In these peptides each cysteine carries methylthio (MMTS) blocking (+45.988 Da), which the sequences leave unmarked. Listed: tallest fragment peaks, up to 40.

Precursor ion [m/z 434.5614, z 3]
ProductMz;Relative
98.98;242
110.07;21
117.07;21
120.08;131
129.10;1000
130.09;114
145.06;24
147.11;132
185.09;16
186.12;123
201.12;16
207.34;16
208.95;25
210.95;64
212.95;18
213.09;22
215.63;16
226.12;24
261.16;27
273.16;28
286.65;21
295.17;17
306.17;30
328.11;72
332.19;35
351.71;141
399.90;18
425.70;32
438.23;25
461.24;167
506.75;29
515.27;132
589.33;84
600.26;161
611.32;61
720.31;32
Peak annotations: 147.11: y1, 261.16: y2, 332.19: y3, 461.24: y4, 589.33: y5, 295.17: y5^2, 351.71: y6^2, 515.27: y9^2, 145.06: b2, 273.16: b3, 600.26: b6, 129.10: y1-H2O, 130.09: y1-NH3, 286.65: y5-NH3^2, 506.75: y9-NH3^2, 117.07: a2, 328.11: internal PDD
Putative peptide: SGKPDDLKEANK
Confidence: 0.99
Mods: none | Elemental formula: C54H92N16O21 | Calculated mass: 1300.6623 Da | Explained intensity: 70% | Protein match: ADP-ribosylation factor-binding protein GGA1 (GGA1, Q06336) | Taxon: Saccharomyces cerevisiae | Precursor neutral mass: 1300.662 Da

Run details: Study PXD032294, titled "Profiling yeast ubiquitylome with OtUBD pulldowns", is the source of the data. organism=Saccharomyces cerevisiae. Experimental condition: material: whole cell lysate, affinity pulldown eluate; medium: YPD; time: mid-exponential phase. The peptides come from proteins digested with trypsin. The instrument in this experiment was Q Exactive.